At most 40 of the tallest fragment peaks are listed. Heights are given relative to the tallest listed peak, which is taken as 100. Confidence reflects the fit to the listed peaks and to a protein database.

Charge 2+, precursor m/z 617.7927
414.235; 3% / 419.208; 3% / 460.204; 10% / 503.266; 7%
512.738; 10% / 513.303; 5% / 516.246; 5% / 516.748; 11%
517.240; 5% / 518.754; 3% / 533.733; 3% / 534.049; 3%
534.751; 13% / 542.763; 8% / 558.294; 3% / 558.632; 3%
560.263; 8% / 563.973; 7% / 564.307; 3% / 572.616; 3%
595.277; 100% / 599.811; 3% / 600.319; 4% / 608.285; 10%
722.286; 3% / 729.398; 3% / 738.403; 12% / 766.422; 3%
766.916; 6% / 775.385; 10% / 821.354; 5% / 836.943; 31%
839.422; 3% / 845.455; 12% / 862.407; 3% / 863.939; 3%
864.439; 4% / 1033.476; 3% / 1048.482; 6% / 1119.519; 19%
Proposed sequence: VSSGEMMVGGLAP, fairly high, 90%
Mods: none | Share of listed intensity explained: 17% | Bonds covered: 5 of 12 | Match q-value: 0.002 | Order taken from the database: V1-E5, G9-L11
What each peak is:
m/z 414.235: y5
m/z 460.204: b5
m/z 513.303: y6
m/z 722.286: b7
m/z 775.385: y8
m/z 821.354: b8
m/z 1048.482: b11
m/z 1119.519: b12

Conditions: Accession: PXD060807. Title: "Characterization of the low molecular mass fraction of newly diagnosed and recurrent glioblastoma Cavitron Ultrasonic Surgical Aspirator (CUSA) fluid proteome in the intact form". Taxon: Homo sapiens. Conditions of this sample: material: CUSA fluid from tumor core; clinical group: newly diagnosed glioblastoma; extract: <10 kDa filtrate, intact peptides (FASP); pooling: pooled across patients. The peptides were not produced by a protease digestion step. The mass spectrometer used for acquisition was LTQ Orbitrap Elite.